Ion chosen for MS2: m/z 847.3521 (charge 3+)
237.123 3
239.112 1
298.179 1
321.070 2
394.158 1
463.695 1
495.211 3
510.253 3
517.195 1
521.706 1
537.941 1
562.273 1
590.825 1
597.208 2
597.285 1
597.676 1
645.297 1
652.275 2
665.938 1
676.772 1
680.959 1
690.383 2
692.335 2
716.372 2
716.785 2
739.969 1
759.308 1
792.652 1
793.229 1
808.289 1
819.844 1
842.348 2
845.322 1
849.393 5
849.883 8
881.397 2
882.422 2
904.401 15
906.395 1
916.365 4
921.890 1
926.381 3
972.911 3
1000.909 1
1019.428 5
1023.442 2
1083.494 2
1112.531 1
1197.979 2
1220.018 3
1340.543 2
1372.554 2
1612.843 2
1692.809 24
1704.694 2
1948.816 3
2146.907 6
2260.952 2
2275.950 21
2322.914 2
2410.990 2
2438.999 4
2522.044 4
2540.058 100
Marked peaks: 926.381: y7; 463.695: y7(2+); 916.365: y15(2+); 972.911: y16(2+) +L; 1023.442: y17(2+) +T; 2146.907: y18 +T; 2275.950: y19 +E; 2438.999: y20 +Y; 1220.018: y20(2+); 394.158: b3 +TYE; 495.211: b4 +T; 2322.914: b19; 1340.543: b11-NH3; 237.123: a2; 2540.058: precursor
ID: TYETTLEKC[Carbamidomethyl]C[Carbamidomethyl]AAADPHEC[Carbamidomethyl]YAK with a sodium ion in place of a proton (+21.982 Da) (unlocalised) 0.40
Precursor neutral mass: 2539.034 Da

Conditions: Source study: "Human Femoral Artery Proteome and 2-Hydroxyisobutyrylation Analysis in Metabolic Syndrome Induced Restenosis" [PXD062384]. Biological source: Homo sapiens. Enzymatic digestion was performed using trypsin. For these measurements the instrument was timsTOF Pro. The software merged each recognised isotope cluster into one peak at charge 1.